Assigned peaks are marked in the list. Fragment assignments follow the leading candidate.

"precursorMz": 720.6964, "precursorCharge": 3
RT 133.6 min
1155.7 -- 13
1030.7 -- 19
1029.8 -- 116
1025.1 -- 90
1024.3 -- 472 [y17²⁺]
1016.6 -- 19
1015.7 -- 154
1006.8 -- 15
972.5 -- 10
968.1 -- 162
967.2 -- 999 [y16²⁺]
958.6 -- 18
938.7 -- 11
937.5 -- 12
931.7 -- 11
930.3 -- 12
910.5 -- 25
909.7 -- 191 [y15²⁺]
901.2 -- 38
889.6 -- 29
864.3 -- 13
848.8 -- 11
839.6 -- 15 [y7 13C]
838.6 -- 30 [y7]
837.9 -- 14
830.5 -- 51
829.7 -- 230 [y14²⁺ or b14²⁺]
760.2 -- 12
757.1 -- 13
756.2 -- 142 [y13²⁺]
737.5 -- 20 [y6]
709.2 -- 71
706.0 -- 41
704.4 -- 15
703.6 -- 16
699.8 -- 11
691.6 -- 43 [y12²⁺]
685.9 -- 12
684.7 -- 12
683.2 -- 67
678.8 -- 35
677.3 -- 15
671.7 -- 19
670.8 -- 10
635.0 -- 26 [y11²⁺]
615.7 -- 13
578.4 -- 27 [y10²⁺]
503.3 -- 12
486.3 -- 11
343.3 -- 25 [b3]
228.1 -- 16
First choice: INDC(+57.02)FELLSMVTYADKLK
Posterior probability: 99%
Elemental formula: C96H154N22O30S2 | Monoisotopic mass: 2159.0643 Da | Mass error: +1.4 ppm | Intensity explained: 64% | Cleavages seen: 9 of 17 | Protein: Transcriptional regulator SarA (sarA, A6QES8) | Position in protein: 6-23 | Species: Staphylococcus aureus | Order not shown by the fragments: C4-F5, S9-V11, Y13-K18

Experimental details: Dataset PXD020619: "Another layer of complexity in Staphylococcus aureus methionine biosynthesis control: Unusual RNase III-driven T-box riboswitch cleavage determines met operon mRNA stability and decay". Species sampled: Staphylococcus aureus subsp. aureus str. Newman. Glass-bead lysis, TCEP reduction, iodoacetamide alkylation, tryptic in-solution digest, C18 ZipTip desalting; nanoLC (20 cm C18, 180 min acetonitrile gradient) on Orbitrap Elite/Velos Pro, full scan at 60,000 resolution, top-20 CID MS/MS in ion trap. Proteins were digested with trypsin. Spectra were acquired by CID fragmentation. MS2 resolution: low (0.5 m/z tolerance).